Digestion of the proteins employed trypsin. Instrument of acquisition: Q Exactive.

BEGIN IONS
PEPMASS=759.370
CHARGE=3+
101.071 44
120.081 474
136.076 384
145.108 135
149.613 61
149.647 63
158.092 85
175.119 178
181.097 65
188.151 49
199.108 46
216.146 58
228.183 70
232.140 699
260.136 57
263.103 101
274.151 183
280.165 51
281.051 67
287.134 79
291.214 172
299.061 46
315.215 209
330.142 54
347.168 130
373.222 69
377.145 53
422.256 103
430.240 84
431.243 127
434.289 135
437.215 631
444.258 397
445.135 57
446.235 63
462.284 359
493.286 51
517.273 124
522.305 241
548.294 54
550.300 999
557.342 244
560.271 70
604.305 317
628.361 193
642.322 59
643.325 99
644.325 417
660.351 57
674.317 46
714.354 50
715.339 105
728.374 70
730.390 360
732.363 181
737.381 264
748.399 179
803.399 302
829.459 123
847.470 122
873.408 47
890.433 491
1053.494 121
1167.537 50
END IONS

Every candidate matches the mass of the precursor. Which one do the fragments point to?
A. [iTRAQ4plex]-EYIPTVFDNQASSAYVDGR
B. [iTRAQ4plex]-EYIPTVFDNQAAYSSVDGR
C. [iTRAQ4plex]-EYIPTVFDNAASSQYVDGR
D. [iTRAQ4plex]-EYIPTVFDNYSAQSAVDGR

D, peptide [iTRAQ4plex]-EYIPTVFDNYSAQSAVDGR.

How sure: firm, 99%
Labelled peaks:
175.119: y1+
232.140: y2+
347.168: y3+
446.235: y4+
517.273: y5+
604.305: y6+
732.363: y7+
803.399: y8+
890.433: y9+
1053.494: y10+
1167.537: y11+
274.151: b1+
437.215: b2+
550.300: b3+
748.399: b5+
847.470: b6+
158.092: y1-NH3+
330.142: y3-NH3+
714.354: y7-H2O+
715.339: y7-NH3+
873.408: y9-NH3+
730.390: b5-H2O+
829.459: b6-H2O+
522.305: a3+
181.097: internal PT-H2O
199.108: internal PT
263.103: internal FD
287.134: internal SAQ
377.145: internal FDN
560.271: internal PTVFD
674.317: internal PTVFDN
101.071: immonium Q
120.081: immonium F
136.076: immonium Y
145.108: tag ion